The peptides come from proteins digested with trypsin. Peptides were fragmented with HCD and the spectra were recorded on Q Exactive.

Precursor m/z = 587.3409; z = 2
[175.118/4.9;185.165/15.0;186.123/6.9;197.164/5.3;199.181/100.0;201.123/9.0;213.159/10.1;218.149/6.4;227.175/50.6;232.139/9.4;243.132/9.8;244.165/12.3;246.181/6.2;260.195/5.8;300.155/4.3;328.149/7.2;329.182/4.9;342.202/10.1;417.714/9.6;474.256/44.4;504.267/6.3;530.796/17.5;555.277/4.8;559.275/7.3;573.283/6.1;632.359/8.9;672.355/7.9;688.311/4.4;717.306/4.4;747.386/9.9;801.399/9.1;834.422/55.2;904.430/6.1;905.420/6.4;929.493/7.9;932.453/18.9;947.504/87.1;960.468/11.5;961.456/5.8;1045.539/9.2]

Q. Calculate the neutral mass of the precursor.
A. 1172.667 Da, from (m/z − 1.00728) × 2.

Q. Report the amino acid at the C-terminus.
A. Lysine, K.

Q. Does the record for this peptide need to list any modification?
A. No, none to report.

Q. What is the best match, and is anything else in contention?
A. LIISDKEVEK
Probability correct: 0.99

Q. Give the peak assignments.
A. y4 at 504.267; y5 at 632.359; y6 at 747.386; y7 at 834.422; y7^2+ at 417.714; y8 at 947.504; y8^2+ at 474.256; y9^2+ at 530.796; b2 at 227.175; y8-H2O at 929.493; a2 at 199.181; internal-IS at 201.123

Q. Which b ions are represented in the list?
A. b2.

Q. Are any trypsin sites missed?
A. Missed cleavages: 1; C-terminal to K6.

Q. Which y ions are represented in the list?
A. y4, y5, y6, y7, y8 and y9.

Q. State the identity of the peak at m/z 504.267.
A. The annotation at m/z 504.267 is y4, which stands for the last 4 residues (EVEK), charge 1+.